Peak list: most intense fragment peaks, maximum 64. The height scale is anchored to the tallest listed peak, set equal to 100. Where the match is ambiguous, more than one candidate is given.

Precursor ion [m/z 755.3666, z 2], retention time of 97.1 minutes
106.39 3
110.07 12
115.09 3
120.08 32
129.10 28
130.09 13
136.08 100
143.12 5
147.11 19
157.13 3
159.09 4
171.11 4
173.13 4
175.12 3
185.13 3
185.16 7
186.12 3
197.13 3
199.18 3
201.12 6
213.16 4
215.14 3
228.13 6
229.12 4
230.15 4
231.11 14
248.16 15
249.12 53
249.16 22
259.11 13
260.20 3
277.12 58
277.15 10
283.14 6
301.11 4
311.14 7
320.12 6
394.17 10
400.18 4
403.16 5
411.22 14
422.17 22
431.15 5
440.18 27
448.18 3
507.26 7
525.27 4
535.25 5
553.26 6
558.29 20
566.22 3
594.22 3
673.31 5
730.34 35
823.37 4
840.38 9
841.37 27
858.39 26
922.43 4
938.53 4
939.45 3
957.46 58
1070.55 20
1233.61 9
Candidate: EFYIVQGDFYTK
Confidence: 0.99
Other contenders: none
Chemical formula: C73H100N14O21
Calculated monoisotopic mass: 1508.7187 Da
Precursor mass error: -0.1 ppm
Matched intensity: 85%
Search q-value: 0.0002
Peaks accounted for: 120.08 is imm(F), 129.10 is y1-H2O, 130.09 is y1-NH3, 136.08 is imm(Y), 147.11 is y1, 185.16 is int IV-CO, 213.16 is int IV, 228.13 is int VQ, 230.15 is y2-H2O, 248.16 is y2, 249.12 is a2, 249.16 is int YI-CO, 259.11 is b2-H2O, 277.12 is b2, 277.15 is int YI, 283.14 is int FY-CO, 301.11 is int QGD, 311.14 is int FY, 320.12 is int GDF, 400.18 is int VQGD, 411.22 is y3, 422.17 is b3-H2O, 440.18 is b3, 448.18 is int QGDF, 525.27 is a4, 535.25 is b4-H2O, 553.26 is b4, 558.29 is y4, 673.31 is y5, 730.34 is y6, 840.38 is y7-H2O, 841.37 is y7-NH3, 858.39 is y7, 939.45 is y8-H2O, 957.46 is y8, 1070.55 is y9, 1233.61 is y10

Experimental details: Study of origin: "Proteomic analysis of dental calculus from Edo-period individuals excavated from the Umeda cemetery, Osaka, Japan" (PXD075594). Protease used: trypsin. Instrument = Q Exactive Plus; fragmentation = HCD.